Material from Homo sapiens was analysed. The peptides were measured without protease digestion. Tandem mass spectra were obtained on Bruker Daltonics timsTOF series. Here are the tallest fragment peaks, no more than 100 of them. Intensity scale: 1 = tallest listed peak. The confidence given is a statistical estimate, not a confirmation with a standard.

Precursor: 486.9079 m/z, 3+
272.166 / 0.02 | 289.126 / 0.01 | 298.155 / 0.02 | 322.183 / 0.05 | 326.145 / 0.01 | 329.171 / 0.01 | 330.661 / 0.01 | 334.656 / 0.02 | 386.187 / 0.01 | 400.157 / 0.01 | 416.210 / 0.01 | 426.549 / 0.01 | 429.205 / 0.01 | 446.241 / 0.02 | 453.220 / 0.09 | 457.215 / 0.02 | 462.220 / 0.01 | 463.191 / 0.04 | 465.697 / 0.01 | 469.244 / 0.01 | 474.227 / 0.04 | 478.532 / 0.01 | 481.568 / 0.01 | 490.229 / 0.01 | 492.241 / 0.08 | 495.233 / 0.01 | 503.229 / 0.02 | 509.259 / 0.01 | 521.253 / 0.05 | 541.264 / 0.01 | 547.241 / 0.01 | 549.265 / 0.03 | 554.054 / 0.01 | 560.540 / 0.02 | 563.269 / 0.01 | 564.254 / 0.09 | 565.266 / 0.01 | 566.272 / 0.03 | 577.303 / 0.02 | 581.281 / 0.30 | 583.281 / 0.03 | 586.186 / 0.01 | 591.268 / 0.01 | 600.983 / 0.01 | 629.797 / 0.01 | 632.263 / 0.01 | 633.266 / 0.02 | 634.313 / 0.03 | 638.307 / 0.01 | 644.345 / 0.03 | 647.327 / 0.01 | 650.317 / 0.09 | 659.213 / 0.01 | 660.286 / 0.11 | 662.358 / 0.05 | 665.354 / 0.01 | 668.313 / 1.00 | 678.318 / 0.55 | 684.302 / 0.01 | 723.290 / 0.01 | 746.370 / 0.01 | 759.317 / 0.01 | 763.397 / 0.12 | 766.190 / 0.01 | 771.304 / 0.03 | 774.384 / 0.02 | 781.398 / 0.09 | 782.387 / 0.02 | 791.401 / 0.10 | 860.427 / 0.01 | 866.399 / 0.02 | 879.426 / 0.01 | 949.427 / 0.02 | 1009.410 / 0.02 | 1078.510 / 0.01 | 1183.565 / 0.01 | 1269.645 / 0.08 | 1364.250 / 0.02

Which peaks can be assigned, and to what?
322.183 y2 +RF, 453.220 y3 +M, 581.281 y4 +Q, 668.313 y5 +S, 334.656 y5²⁺, 781.398 y6 +L, 492.241 b4, 678.318 b5 +W, 791.401 b6 +L, 647.327 b10²⁺, 563.269 y4-H2O, 564.254 y4-NH3, 326.145 y5-NH3²⁺, 763.397 y6-H2O, 1078.510 y8-H2O, 474.227 b4-H2O, 330.661 b5-H2O²⁺, 774.384 b6-NH3, 860.427 b7-H2O, 495.233 b8-NH3²⁺, 638.307 b10-H2O²⁺, 650.317 a5, 416.210 internal QMR, 429.205 internal EWL, 463.191 internal FEW, 503.229 internal SQMR, 565.266 y4-NH3 M+1

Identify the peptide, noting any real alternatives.
KSFEWLSQMRF
Probability correct: 99%

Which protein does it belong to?
Cytoplasmic dynein 1 heavy chain 1 (DYNC1H1, Q14204), residues 1834 to 1844.